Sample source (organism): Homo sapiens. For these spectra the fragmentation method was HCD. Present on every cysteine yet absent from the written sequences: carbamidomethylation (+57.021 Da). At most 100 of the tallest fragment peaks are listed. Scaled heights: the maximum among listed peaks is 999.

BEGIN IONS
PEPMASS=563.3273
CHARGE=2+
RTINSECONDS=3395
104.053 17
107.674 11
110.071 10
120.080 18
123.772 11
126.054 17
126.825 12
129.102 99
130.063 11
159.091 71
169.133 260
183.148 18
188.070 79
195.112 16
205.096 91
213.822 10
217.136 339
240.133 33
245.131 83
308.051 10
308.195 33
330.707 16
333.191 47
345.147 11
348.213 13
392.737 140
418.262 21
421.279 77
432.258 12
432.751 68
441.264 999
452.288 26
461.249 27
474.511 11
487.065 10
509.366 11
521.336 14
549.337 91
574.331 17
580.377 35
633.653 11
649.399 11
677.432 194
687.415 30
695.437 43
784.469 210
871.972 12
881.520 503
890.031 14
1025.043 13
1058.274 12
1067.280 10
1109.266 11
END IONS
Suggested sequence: LMPPLIQKW
Confidence: firm
Modifications: none
Calculated monoisotopic mass: 1124.6416 Da
Error: -1.4 ppm
Measured neutral mass: 1124.640 Da
Peak annotations:
- 205.096: y1 +W
- 333.191: y2 +K
- 461.249: y3 +Q
- 574.331: y4 +I
- 687.415: y5 +L
- 784.469: y6 +P
- 392.737: y6^2+
- 881.520: y7 +P
- 441.264: y7^2+
- 245.131: b2 +LM
- 432.751: y7-17^2+
- 217.136: a2
- 195.112: int. PP
- 308.195: int. PPL
- 421.279: int. PPLI
- 452.288: int. PLIQ
- 549.337: int. PPLIQ
- 580.377: int. PLIQK
- 677.432: int. PPLIQK
- 104.053: imm(M)
- 159.091: imm(W)